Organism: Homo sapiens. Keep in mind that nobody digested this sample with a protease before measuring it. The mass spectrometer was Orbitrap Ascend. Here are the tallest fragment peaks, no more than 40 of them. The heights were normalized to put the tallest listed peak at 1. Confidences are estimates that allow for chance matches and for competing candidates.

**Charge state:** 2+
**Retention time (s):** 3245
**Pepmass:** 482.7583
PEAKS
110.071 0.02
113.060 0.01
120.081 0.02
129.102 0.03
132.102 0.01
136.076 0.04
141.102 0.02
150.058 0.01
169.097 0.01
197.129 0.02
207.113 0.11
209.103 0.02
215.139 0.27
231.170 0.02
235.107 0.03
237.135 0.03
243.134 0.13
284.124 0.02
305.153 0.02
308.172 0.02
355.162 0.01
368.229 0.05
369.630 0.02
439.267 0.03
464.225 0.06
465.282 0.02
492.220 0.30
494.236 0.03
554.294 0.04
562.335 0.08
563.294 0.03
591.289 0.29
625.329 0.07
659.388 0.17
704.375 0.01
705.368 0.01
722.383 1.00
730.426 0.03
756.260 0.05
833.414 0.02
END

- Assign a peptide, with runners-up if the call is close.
  IEPADAHVL (99%)

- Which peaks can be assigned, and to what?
  110.071 -> Imm-H; 132.102 -> y1; 141.102 -> int. PA-CO; 169.097 -> int. PA; 209.103 -> int. AH; 215.139 -> a2; 231.170 -> y2; 237.135 -> int. HV; 243.134 -> b2; 284.124 -> int. PAD; 308.172 -> int. AHV; 355.162 -> int. PADA; 368.229 -> y3; 439.267 -> y4; 492.220 -> int. PADAH; 554.294 -> y5; 591.289 -> int. PADAHV; 625.329 -> y6; 704.375 -> y7-H2O; 722.383 -> y7; 833.414 -> b8

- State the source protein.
  N-alpha-acetyltransferase 50 (NAA50, Q9GZZ1), residues 142 to 150.